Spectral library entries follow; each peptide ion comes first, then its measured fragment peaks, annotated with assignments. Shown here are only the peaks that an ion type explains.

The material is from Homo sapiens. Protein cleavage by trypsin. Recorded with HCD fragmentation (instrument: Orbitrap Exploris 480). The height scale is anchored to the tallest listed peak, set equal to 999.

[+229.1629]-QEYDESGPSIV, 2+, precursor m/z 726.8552
102.0554 62 imm E
136.0757 71 imm Y
224.1030 397 int(SGP-H2O)
230.1703 999 tag ion
242.1134 78 int(SGP)
358.2289 149 b1
487.2717 211 b2
650.3353 213 b3
765.3619 593 b4
866.4065 78 a5
894.4046 503 b5
953.4397 91 a6
963.4248 116 b6-H2O
981.4363 485 b6
1010.4605 55 a7
1020.4480 200 b7-H2O
1038.4580 707 b7
1194.5483 55 a9
1204.5326 488 b9-H2O
1222.5426 96 b9
Estimated confidence: 99%